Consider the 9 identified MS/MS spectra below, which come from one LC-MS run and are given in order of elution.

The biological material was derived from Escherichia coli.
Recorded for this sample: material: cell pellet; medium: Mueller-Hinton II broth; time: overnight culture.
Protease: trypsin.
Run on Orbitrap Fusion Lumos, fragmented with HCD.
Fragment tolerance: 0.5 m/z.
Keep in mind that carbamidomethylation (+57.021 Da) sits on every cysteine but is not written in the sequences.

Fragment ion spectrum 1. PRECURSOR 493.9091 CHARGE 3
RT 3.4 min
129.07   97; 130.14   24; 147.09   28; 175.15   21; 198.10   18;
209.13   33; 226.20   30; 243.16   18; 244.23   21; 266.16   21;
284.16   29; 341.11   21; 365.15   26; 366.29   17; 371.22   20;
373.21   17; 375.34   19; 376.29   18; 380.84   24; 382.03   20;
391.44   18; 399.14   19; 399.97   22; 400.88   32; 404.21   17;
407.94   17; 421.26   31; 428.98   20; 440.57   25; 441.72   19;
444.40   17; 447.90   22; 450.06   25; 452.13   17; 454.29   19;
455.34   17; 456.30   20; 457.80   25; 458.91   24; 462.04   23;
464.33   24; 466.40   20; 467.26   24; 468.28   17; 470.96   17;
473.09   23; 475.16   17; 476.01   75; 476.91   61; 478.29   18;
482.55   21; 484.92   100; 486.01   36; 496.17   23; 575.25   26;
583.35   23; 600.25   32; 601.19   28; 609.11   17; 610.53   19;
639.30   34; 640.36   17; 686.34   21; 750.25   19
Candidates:
* NKQNDLQAM[Oxidation]HHK, confident, 99%
Molecular formula: C60H98N22O20S
Precursor error: +0.4 ppm
Backbone bonds with an ion: 7 of 11
Protein's organism: Escherichia coli
Fragment ions: 147.09 (y1); 284.16 (y2); 421.26 (y3); 639.30 (y5); 243.16 (b2); 371.22 (b3); 600.25 (b5); 129.07 (y1-H2O); 266.16 (y2-H2O); 404.21 (y3-NH3); 467.26 (b4-H2O); 640.36 (y5 13C)

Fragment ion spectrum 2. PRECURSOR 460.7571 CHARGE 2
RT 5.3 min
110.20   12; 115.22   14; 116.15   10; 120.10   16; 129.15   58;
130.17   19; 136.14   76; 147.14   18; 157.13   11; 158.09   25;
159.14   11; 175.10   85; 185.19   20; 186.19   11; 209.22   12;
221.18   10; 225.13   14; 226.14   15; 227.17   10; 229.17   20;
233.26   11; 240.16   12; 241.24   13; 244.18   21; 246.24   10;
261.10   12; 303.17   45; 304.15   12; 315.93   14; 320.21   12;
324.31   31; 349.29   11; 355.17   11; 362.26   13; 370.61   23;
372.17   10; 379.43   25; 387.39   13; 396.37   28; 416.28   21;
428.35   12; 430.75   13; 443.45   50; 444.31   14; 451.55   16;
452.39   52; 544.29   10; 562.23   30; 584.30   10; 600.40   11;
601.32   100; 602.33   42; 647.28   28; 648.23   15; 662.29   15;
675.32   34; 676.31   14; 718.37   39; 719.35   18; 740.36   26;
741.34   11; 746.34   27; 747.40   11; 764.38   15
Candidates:
* YRGQGLAR, confident, 99%
Molecular formula: C39H65N15O11
Precursor error: +0.9 ppm
Backbone bonds with an ion: 7 of 7
Protein's organism: Escherichia coli
Fragment ions: 175.10 (y1); 246.24 (y2); 416.28 (y4); 544.29 (y5); 601.32 (y6); 379.43 (y7++); 320.21 (b2); 562.23 (b5); 675.32 (b6); 746.34 (b7); 157.13 (y1-H2O); 158.09 (y1-NH3); 584.30 (y6-NH3); 740.36 (y7-NH3); 303.17 (b2-NH3); 602.33 (y6 13C); 676.31 (b6 13C); 741.34 (y7-NH3 13C); 747.40 (b7 13C)

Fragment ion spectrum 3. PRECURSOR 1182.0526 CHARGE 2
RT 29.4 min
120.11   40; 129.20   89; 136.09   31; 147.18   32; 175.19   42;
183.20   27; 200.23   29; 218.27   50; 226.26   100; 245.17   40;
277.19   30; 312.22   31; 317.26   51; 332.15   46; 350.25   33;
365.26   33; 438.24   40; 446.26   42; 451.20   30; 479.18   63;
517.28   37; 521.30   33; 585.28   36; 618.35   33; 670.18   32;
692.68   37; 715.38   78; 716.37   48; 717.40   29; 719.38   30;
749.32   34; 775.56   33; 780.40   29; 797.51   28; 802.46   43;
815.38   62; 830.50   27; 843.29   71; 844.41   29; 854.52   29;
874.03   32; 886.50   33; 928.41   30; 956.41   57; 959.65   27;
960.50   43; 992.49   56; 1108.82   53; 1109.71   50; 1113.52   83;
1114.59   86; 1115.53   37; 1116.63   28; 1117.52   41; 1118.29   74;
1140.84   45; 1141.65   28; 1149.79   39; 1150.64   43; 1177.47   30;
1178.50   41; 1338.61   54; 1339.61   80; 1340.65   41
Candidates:
* FSDEIGGHLM[Oxidation]SGHIM[Oxidation]TTAEVAK, confident, 99%
Molecular formula: C100H159N27O35S2
Precursor error: -1.1 ppm
Backbone bonds with an ion: 12 of 21
Protein's organism: Escherichia coli
Fragment ions: 147.18 (y1); 218.27 (y2); 317.26 (y3); 446.26 (y4); 517.28 (y5); 618.35 (y6); 719.38 (y7); 886.50 (y17++); 350.25 (b3); 479.18 (b4); 843.29 (b8); 956.41 (b9); 959.65 (b18++); 200.23 (y2-H2O); 332.15 (b3-H2O); 928.41 (a9); 844.41 (b8 13C)

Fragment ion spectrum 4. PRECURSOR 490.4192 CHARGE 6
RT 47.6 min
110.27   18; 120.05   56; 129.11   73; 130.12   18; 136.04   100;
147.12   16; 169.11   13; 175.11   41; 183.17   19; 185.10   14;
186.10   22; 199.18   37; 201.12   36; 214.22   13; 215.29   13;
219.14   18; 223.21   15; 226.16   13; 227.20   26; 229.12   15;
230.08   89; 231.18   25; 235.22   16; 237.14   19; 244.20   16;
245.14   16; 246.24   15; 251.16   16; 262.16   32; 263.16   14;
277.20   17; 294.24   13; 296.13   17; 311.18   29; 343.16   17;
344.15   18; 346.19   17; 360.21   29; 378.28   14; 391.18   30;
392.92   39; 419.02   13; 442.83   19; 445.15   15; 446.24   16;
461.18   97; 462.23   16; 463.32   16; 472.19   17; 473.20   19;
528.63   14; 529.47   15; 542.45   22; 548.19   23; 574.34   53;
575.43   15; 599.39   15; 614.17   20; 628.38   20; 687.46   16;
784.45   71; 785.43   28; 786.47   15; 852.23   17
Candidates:
* YM[Oxidation]PESM[Oxidation]DIVHYVDKLDGKPLLTGKR, confident, 99%
Molecular formula: C130H209N33O40S2
Precursor error: -2.1 ppm
Backbone bonds with an ion: 9 of 24
Protein's organism: Escherichia coli
Fragment ions: 175.11 (y1); 360.21 (y3); 461.18 (y4); 574.34 (y5); 687.46 (y6); 784.45 (y7); 392.92 (y7++); 599.39 (y11++); 852.23 (y15++); 311.18 (b2); 343.16 (y3-NH3); 136.04 (imm. Y); 462.23 (y4 13C); 575.43 (y5 13C); 785.43 (y7 13C)

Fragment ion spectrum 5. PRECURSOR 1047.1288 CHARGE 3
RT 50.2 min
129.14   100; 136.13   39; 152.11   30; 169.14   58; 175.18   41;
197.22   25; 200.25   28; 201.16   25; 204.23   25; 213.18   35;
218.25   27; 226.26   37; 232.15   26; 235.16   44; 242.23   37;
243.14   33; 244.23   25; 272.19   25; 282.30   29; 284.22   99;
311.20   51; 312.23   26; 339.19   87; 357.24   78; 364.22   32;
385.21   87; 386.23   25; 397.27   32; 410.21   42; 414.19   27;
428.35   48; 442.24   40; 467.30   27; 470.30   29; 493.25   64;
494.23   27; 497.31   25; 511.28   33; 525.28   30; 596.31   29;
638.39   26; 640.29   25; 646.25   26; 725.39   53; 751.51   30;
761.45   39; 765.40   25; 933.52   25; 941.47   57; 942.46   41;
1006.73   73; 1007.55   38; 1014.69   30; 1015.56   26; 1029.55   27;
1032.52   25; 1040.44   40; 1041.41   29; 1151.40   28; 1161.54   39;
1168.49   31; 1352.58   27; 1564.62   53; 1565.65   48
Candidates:
* SM[Oxidation]LTSQQDENDNPVPDALQVTDEEYER, probable, 90%
Molecular formula: C128H199N35O55S
Precursor error: +2.4 ppm
Backbone bonds with an ion: 9 of 26
Protein's organism: Escherichia coli
Fragment ions: 175.18 (y1); 467.30 (y3); 596.31 (y4); 725.39 (y5); 941.47 (y7); 1040.44 (y8); 1168.49 (y9); 1352.58 (y11); 235.16 (b2); 136.13 (imm. Y); 942.46 (y7 13C); 1041.41 (y8 13C)

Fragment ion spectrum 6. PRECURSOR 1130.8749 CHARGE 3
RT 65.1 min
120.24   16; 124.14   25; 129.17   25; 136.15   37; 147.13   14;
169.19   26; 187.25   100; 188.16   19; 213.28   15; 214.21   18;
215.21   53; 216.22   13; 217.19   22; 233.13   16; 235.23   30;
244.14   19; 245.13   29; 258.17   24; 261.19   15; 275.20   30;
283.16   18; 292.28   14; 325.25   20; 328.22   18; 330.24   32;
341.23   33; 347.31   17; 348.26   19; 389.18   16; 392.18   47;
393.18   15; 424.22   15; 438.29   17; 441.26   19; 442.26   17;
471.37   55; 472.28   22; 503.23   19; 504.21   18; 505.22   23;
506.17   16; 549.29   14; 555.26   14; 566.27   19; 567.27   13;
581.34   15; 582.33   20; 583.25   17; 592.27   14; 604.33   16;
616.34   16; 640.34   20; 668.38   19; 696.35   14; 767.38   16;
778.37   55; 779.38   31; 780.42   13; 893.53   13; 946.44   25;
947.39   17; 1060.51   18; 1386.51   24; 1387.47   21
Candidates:
* TLDQPFM[Oxidation]LYLAYNAPHLPNDNPAPDQYQK, probable, 90%
Molecular formula: C154H224N38O47S
Precursor error: +0.1 ppm
Backbone bonds with an ion: 13 of 28
Protein's organism: Escherichia coli
Fragment ions: 147.13 (y1); 275.20 (y2); 438.29 (y3); 566.27 (y4); 341.23 (y5++); 778.37 (y6); 946.44 (y8); 1060.51 (y9); 1386.51 (y12); 640.34 (y17+++); 215.21 (b2); 330.24 (b3); 555.26 (b5); 258.17 (y2-NH3); 549.29 (y4-NH3); 441.26 (b4-NH3); 187.25 (a2); 136.15 (imm. Y); 779.38 (y6 13C); 947.39 (y8 13C); 1387.47 (y12 13C)

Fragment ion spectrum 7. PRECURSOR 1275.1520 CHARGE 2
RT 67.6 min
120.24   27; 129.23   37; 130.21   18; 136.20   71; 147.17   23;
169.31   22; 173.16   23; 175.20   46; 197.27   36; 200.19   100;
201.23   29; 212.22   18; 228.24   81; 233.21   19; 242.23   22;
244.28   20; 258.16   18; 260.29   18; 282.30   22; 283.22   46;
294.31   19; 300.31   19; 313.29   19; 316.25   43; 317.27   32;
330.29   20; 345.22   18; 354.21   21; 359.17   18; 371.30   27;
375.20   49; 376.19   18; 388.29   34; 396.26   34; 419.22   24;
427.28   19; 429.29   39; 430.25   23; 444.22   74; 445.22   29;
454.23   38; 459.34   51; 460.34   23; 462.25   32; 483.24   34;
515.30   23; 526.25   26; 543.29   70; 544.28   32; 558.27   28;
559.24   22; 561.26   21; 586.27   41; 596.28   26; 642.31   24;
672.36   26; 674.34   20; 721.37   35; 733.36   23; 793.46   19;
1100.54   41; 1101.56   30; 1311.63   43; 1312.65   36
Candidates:
* NIFSVIYDGTQPNPTTENVAAGLK, confident, 99%
Molecular formula: C113H177N29O38
Precursor error: +3.3 ppm
Backbone bonds with an ion: 14 of 23
Protein's organism: Escherichia coli
Fragment ions: 147.17 (y1); 260.29 (y2); 317.27 (y3); 388.29 (y4); 459.34 (y5); 558.27 (y6); 672.36 (y7); 1100.54 (y11); 1311.63 (y13); 228.24 (b2); 375.20 (b3); 462.25 (b4); 561.26 (b5); 674.34 (b6); 242.23 (y2-H2O); 300.31 (y3-NH3); 371.30 (y4-NH3); 444.22 (b4-H2O); 543.29 (b5-H2O); 200.19 (a2); 120.24 (imm. F); 136.20 (imm. Y); 376.19 (b3 13C); 544.28 (b5-H2O 13C); 1101.56 (y11 13C); 1312.65 (y13 13C)

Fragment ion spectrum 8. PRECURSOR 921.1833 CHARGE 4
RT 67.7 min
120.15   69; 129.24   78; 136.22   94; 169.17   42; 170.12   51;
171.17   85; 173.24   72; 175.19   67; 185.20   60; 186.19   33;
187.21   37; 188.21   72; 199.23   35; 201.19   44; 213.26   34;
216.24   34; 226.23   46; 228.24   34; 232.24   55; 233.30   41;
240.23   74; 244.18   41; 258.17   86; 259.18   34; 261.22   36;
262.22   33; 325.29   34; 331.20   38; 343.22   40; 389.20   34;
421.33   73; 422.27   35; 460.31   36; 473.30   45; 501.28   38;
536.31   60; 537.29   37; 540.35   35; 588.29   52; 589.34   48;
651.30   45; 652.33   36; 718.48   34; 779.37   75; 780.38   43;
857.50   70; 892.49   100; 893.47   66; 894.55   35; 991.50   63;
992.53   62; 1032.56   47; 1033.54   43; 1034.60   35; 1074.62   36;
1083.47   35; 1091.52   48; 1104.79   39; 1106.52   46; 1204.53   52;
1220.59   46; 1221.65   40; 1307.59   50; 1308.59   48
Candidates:
* IGSLGM[Oxidation]DVYENERDLFFEDKSNDVIQDDVFR, probable, 90%
Molecular formula: C160H241N41O57S
Precursor error: +2.7 ppm
Backbone bonds with an ion: 12 of 30
Protein's organism: Escherichia coli
Fragment ions: 175.19 (y1); 421.33 (y3); 536.31 (y4); 651.30 (y5); 779.37 (y6); 892.49 (y7); 991.50 (y8); 1106.52 (y9); 1220.59 (y10); 1307.59 (y11); 171.17 (b2); 258.17 (b3); 120.15 (imm. F); 136.22 (imm. Y); 780.38 (y6 13C); 893.47 (y7 13C); 1221.65 (y10 13C); 1308.59 (y11 13C)

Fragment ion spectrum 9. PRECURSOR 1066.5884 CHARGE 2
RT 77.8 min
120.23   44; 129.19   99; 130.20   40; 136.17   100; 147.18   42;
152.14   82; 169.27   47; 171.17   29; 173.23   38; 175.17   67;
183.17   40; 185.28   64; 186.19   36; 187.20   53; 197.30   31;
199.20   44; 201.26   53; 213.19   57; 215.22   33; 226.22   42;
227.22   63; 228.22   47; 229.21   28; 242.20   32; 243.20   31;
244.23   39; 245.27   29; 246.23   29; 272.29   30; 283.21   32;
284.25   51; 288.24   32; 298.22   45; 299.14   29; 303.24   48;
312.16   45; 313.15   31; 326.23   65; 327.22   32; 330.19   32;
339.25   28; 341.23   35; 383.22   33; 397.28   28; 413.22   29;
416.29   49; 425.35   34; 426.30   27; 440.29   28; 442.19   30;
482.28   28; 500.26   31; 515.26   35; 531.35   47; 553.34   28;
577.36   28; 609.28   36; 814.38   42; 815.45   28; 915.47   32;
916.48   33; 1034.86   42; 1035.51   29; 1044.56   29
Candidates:
* RVGETLM[Oxidation]IGDEVTVTVLGVK, confident, 99%
Molecular formula: C92H162N24O31S
Precursor error: +3.0 ppm
Backbone bonds with an ion: 8 of 19
Protein's organism: Escherichia coli
Fragment ions: 147.18 (y1); 303.24 (y3); 416.29 (y4); 515.26 (y5); 915.47 (y9); 1044.56 (y10); 442.19 (b4); 916.48 (b8); 129.19 (a1)